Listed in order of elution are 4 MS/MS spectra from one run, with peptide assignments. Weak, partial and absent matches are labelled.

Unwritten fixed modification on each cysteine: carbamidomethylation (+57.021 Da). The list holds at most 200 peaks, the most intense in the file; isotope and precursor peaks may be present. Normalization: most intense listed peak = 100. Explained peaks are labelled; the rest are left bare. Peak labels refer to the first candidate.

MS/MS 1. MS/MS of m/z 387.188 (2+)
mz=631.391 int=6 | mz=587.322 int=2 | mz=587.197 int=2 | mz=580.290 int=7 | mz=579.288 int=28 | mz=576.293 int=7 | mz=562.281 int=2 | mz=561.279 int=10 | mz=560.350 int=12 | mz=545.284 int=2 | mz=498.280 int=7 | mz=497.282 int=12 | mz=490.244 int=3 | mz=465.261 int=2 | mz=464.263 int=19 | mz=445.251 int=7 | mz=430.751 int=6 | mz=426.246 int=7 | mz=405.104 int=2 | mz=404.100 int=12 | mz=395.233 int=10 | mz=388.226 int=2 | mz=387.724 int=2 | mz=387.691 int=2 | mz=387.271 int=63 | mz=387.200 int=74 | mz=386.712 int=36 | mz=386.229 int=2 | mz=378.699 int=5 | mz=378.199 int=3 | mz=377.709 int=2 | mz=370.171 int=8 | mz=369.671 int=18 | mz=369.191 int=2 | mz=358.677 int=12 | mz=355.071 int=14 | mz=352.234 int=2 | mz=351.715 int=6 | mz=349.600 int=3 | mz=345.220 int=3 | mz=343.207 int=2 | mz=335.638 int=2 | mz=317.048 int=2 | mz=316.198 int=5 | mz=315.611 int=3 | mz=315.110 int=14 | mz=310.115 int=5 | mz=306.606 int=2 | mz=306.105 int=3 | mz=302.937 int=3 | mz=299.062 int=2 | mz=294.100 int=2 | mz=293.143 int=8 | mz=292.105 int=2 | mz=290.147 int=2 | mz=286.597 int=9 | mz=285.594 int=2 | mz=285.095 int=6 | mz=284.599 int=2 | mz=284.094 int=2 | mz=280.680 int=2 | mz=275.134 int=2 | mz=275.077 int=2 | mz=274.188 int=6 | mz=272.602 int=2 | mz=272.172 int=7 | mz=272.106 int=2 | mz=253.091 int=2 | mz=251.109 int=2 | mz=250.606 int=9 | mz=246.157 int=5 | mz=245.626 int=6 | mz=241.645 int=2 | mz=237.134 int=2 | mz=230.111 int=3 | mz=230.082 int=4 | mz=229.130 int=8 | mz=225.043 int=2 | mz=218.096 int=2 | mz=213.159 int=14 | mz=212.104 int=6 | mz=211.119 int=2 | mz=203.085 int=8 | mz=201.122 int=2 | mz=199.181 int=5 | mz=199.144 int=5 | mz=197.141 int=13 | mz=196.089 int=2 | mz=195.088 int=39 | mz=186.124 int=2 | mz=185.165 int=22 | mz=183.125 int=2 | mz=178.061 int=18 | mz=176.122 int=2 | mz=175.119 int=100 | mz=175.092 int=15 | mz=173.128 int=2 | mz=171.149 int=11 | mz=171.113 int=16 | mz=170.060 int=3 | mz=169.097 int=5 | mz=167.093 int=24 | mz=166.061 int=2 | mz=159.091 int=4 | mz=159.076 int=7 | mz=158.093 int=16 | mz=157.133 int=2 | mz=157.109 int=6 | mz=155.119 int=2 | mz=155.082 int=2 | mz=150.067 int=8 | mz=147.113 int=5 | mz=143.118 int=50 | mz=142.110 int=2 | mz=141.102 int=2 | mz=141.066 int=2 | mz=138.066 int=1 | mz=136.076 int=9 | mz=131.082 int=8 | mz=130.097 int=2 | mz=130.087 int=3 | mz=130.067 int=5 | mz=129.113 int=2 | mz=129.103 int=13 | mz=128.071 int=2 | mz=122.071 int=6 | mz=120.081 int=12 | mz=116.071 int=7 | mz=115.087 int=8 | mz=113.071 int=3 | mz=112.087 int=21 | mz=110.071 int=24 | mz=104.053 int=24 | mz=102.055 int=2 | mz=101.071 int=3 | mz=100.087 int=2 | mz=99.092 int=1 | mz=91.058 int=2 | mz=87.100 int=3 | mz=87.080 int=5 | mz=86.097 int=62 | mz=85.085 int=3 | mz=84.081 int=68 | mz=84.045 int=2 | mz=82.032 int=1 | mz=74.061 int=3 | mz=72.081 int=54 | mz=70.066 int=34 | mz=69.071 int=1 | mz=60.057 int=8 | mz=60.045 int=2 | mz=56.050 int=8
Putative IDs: no confident match
Measured neutral mass: 772.361 Da

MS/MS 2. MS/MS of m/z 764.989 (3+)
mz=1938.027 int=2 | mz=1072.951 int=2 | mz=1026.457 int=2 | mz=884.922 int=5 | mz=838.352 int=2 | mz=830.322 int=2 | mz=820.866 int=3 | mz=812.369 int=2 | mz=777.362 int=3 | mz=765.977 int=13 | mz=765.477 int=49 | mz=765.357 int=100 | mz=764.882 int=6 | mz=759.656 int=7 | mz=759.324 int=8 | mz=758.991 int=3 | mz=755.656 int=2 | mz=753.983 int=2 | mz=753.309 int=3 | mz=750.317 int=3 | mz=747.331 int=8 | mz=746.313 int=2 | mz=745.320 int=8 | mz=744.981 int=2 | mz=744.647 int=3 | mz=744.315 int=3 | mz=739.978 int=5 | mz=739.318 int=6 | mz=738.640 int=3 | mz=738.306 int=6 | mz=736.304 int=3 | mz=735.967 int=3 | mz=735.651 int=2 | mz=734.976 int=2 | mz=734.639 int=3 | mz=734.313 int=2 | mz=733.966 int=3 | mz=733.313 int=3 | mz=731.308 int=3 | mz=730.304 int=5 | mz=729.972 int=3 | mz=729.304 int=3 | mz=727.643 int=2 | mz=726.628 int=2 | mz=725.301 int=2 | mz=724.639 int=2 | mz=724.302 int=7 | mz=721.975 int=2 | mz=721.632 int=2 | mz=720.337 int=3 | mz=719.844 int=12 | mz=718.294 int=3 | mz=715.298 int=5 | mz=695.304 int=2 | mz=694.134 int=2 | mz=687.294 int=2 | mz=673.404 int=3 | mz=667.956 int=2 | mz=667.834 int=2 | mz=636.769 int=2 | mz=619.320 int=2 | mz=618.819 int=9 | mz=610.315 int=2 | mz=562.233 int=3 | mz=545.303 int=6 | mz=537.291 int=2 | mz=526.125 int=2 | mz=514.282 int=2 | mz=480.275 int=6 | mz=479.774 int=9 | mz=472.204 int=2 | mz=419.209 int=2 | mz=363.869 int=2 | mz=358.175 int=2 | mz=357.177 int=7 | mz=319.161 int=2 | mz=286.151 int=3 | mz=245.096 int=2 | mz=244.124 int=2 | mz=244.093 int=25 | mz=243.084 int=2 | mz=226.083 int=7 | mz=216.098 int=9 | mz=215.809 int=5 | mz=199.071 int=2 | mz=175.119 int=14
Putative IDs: unassigned
Measured neutral mass: 2291.945 Da

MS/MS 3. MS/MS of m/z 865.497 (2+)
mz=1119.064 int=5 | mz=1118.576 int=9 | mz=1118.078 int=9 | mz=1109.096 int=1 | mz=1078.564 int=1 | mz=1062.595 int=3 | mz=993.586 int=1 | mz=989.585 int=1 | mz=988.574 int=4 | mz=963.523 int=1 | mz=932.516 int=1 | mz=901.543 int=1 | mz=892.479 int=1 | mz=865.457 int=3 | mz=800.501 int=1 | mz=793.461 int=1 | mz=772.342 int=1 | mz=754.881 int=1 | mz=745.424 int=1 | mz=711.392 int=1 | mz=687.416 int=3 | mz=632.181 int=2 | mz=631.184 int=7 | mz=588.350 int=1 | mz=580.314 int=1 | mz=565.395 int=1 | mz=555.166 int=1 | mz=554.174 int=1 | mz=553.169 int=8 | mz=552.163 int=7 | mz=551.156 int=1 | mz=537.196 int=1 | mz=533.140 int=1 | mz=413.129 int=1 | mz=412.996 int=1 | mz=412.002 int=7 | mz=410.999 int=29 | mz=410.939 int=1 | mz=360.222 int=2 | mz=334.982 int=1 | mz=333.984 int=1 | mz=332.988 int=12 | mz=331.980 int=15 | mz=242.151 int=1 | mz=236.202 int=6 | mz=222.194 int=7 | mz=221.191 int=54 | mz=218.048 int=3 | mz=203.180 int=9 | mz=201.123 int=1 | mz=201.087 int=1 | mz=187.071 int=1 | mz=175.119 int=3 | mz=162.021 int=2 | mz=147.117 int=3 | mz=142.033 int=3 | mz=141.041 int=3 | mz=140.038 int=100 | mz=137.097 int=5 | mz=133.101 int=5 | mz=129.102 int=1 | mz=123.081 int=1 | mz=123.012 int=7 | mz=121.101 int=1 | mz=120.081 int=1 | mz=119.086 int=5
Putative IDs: unassigned
Measured neutral mass: 1728.979 Da
Some peaks fit a peptide that may have been co-isolated: KPLLIIAEDIEGEALSTLVVNSIR (3+, m/z 865.16): y1 175.119, y5 588.350, y6 687.416, y7 800.501, y8 901.543, y9 988.574

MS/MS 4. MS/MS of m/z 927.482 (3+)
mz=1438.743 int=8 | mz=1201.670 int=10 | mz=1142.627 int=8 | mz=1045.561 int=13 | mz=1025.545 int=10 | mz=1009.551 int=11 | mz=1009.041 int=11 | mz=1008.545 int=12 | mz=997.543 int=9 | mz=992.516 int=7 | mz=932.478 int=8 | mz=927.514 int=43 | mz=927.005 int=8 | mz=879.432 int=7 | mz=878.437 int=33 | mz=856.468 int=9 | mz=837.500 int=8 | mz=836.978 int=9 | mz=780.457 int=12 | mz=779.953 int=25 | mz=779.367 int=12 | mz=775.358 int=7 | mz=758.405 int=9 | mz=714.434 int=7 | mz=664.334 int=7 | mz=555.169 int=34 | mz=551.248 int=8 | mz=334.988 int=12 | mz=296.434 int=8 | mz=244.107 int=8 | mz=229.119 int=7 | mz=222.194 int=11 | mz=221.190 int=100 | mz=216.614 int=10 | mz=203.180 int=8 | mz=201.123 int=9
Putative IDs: no reliable match
Measured neutral mass: 2779.424 Da

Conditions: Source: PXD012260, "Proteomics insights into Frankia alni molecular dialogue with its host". Source species: Frankia alni ACN14a. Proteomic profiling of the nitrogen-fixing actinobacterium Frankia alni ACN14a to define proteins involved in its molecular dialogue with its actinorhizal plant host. Experimental condition: strain: ACN14a. Protease: trypsin. The measurements were made on Q Exactive.